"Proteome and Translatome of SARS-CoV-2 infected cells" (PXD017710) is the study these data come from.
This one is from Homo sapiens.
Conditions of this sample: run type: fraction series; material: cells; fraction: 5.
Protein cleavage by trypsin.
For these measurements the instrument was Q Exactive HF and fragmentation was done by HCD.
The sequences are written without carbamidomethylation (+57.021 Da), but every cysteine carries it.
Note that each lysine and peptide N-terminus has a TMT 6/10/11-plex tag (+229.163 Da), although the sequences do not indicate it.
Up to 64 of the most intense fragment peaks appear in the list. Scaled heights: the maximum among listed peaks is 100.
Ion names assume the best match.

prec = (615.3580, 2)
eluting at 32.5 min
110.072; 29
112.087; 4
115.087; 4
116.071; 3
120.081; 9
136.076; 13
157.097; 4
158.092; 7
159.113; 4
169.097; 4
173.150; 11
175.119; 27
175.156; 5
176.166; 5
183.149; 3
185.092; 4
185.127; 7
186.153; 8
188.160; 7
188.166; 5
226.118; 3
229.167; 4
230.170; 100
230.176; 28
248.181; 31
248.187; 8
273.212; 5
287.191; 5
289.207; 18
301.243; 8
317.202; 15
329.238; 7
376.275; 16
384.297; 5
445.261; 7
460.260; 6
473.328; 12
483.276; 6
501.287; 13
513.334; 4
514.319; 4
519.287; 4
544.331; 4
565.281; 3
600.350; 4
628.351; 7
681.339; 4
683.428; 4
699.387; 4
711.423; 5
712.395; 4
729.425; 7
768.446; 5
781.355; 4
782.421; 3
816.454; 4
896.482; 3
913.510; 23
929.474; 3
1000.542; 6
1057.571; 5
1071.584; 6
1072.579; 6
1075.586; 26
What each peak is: imm. R-NH3 112.09, y1-NH3 158.09, y1 175.12, cleaved tag 230.17, a1 289.21, b1 317.20, b3-H2O 483.28, b3 501.29, y5 519.29, a5 683.43, b5 711.42, y7-NH3 712.40, y7 729.43, b6 768.45, y8 816.45, y9-NH3 896.48, y9 913.51
Ranking:
1. SPSPLGTSVR (99%)
Chemical formula: C50[13C]4H93N14[15N]O17 | Intensity explained: 41% | From protein: Pleckstrin homology-like domain family B member 2 (PHLDB2, Q86SQ0) | Position in protein: 71-80 | Taxon: Homo sapiens | Residues the ladder does not order: P4-L5, T7-V9